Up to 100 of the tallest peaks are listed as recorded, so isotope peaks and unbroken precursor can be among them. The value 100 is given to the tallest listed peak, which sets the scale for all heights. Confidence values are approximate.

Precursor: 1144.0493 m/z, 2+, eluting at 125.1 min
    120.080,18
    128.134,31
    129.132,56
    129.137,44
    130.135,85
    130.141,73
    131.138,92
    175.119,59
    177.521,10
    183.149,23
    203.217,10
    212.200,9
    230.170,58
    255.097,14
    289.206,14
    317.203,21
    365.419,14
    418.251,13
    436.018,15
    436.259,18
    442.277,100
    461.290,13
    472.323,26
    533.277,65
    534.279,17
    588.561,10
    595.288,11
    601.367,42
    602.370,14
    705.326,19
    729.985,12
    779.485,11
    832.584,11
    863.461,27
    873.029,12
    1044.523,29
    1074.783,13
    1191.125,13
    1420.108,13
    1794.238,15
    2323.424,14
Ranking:
  [+229.1629]-STN[+0.9840]GDTFLGGEDFDQ[+0.9840]ALLR (confidence 0.90)
PTMs: a TMT 6/10/11-plex tag on the N-terminus, deamidation on N3 and deamidation on Q15 | Calculated monoisotopic mass: 2286.0855 Da | Mass error: -0.6 ppm | Bond coverage: 8 of 18 | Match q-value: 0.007 | Protein match: Stress-70 protein, mitochondrial (HSPA9, P38646) | Taxon: Homo sapiens | Neutral mass: 2286.084 Da | Order not fixed by the main ion series: G4-D5, T6-D12, F13-D14, A16-L18
Matched peaks: 120.080 is immonium F, 128.134 is reporter, 129.132 is reporter, 129.137 is reporter, 130.135 is reporter, 130.141 is reporter, 131.138 is reporter, 175.119 is y1, 230.170 is intact tag, 289.206 is a1, 317.203 is b1, 418.251 is b2, 472.323 is y4, 533.277 is b3, 534.279 is b3 isotope, 601.367 is y5, 602.370 is y5 isotope, 705.326 is b5, 863.461 is y7

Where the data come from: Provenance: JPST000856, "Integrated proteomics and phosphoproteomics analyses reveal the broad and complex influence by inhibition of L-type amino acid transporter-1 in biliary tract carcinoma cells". The sample was taken from Homo sapiens. Protein cleavage by trypsin. Instrument | Q Exactive.